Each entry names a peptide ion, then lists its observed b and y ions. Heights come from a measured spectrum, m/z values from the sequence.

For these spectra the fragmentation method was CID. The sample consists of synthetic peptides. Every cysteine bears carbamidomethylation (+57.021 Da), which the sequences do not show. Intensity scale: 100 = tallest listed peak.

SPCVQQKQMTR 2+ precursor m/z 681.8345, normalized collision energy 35
276.17 4 y_2
345.12 14 b_3
407.21 22 y_3
444.19 14 b_4
509.78 10 y_8^2+
535.27 47 y_4
544.25 2 b_9^2+
572.25 12 b_5
589.79 100 y_9^2+
594.78 4 b_10^2+
638.32 53 y_10^2+
663.36 63 y_5
700.31 12 b_6
791.42 39 y_6
828.40 12 b_7
919.48 88 y_7
956.46 10 b_8
1018.55 51 y_8
1087.50 8 b_9
1178.58 14 y_9
1188.55 6 b_10

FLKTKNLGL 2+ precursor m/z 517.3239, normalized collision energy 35
189.12 5 y_2
261.16 24 b_2
302.21 3 y_3
387.25 90 y_7^2+
389.25 8 b_3
416.25 7 y_4
423.27 22 b_7^2+
443.79 28 y_8^2+
451.78 30 b_8^2+
490.30 22 b_4
544.35 16 y_5
618.40 8 b_5
645.39 89 y_6
732.44 6 b_6
773.49 100 y_7
845.52 11 b_7
886.57 4 y_8
902.55 4 b_8

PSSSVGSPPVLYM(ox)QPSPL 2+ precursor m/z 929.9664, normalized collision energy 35
413.24 19 y_4
458.22 6 b_5
515.25 3 b_6
541.30 8 y_5
602.28 39 b_7
688.33 16 y_6
699.33 1 b_8
796.38 2 b_9
851.40 38 y_7
895.45 61 b_10
964.48 66 y_8
1008.54 28 b_11
1160.60 5 y_10
1171.60 19 b_12
1257.65 100 y_11
1318.63 8 b_13
1344.69 5 y_12
1401.71 20 y_13
1446.69 26 b_14
1587.81 3 y_15
1630.78 24 b_16

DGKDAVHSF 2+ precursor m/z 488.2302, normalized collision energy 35
166.09 8 y_1
173.06 1 b_2
244.11 1 b_5^2+
253.12 28 y_2
301.15 4 b_3
362.17 35 b_7^2+
390.18 24 y_3
402.21 15 y_7^2+
405.69 76 b_8^2+
416.18 11 b_4
430.72 100 y_8^2+
560.28 12 y_5
586.28 24 b_6
675.31 32 y_6
723.34 37 b_7
803.40 1 y_7
810.37 2 b_8

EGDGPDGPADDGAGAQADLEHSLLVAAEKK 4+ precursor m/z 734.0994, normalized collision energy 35
275.21 1 y_2
359.12 1 b_4
456.17 2 b_5
546.32 4 y_5
551.31 3 y_15^3+
571.20 4 b_6
574.98 4 y_16^3+
593.99 19 y_17^3+
612.85 2 y_11^2+
617.67 4 y_18^3+
628.22 2 b_7
636.68 7 y_19^3+
645.39 10 y_6
669.39 6 y_12^2+
675.02 4 y_20^3+
713.36 10 y_21^3+
725.27 8 b_8
726.91 6 y_13^2+
758.48 2 y_7
762.43 28 y_14^2+
769.39 33 y_23^3+
788.40 100 y_24^3+
796.31 4 b_9
826.45 36 y_15^2+
859.09 26 y_26^3+
861.97 11 y_16^2+
878.10 8 y_27^3+
890.48 46 y_17^2+
911.34 2 b_10
916.44 2 y_28^3+
926.00 6 y_18^2+
935.45 1 y_29^3+
954.51 7 y_19^2+
1012.03 3 y_20^2+
1026.36 2 b_11
1069.54 3 y_21^2+
1083.39 6 b_12
1088.46 1 b_23^2+
1145.00 2 b_24^2+
1154.42 4 b_13
1194.53 1 b_25^2+
1211.44 4 b_14

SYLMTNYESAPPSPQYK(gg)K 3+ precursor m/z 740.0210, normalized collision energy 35
251.10 8 b_2
364.19 8 b_3
389.25 2 y_2
481.26 2 y_7^2+
495.23 3 b_4
529.79 39 y_8^2+
552.31 1 y_3
565.30 3 y_9^2+
596.27 3 b_5
608.82 4 y_10^2+
673.34 5 y_11^2+
680.37 2 y_4
710.32 4 b_6
754.87 4 y_12^2+
777.43 3 y_5
811.89 11 y_13^2+
862.42 22 y_14^2+
864.46 1 y_6
873.38 1 b_7
927.94 25 y_15^2+
961.51 4 y_7
984.48 100 y_16^2+
1002.42 1 b_8
1036.48 2 b_17^2+
1058.56 7 y_8
1089.46 1 b_9
1160.49 3 b_10

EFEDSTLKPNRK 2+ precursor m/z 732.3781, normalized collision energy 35
277.12 1 b_2
303.21 2 y_2
378.25 1 y_6^2+
406.16 2 b_3
417.26 3 y_3
472.29 33 y_8^2+
475.73 3 b_8^2+
514.31 100 y_4
521.19 9 b_4
529.80 20 y_9^2+
581.27 2 b_10^2+
594.32 8 y_10^2+
608.22 4 b_5
642.40 30 y_5
659.33 37 b_11^2+
667.86 97 y_11^2+
709.27 3 b_6
755.49 11 y_6
822.35 11 b_7
856.54 6 y_7
943.57 24 y_8
950.45 6 b_8
1047.50 8 b_9
1058.60 8 y_9
1161.54 2 b_10
1187.64 4 y_10
1317.64 1 b_11